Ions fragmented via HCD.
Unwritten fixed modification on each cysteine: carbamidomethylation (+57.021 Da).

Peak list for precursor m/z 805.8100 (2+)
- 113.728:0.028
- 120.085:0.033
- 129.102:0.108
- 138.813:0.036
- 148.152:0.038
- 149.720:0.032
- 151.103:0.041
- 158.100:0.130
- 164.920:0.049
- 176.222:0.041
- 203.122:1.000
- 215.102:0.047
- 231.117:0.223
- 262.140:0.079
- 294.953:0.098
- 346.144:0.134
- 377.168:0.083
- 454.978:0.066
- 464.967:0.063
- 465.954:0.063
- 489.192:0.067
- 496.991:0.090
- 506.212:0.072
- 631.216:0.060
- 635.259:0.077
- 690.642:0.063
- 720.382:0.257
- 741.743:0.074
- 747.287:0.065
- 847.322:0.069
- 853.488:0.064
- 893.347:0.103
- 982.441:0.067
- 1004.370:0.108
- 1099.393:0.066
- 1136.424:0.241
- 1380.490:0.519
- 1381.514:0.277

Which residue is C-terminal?
Aspartate, i.e. D.

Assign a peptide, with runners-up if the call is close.
1. MVDEDQEEEEDKD | 0.99

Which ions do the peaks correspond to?
a2 203.122, int(VD) 215.102, b2 231.117, y2 262.140, b3 346.144, y3 377.168, y4-NH3 489.192, y4 506.212, y5 635.259, b7 847.322, y7 893.347, y8-NH3 1004.370, y9 1136.424, y11 1380.490

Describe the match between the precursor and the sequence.
Against the calculated m/z of 805.8041, the error is +7.3 ppm.

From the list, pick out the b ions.
b2, b3 and b7.